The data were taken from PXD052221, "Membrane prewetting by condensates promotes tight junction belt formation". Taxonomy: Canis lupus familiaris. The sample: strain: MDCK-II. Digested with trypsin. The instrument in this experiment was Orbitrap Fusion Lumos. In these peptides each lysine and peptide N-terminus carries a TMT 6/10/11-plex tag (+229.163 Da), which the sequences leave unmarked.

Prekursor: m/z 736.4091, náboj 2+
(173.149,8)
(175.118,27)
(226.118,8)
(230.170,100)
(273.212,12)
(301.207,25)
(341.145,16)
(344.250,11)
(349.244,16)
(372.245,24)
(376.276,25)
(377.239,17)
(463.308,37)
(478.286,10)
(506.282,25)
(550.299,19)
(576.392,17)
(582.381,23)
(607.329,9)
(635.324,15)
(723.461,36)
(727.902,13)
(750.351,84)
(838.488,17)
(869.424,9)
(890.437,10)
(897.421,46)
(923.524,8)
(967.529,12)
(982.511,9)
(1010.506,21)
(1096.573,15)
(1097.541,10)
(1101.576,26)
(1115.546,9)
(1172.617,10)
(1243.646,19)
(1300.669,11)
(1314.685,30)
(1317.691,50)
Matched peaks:
* 175.118 = y1 +R
* 550.299 = y4 +FLD
* 890.437 = y7 +PQD
* 301.207 = b1 +A
* 372.245 = b2 +A
* 582.381 = b4 +PL
* 273.212 = a1
* 344.250 = a2
* 727.902 = precursor-NH3++
* 230.170 = cleaved tag
Possible peptides:
* AAPLPQDFLDR 99%
Mods: only the fixed ones
Share of listed intensity explained: 30%
Backbone bonds with an ion: 5 of 10
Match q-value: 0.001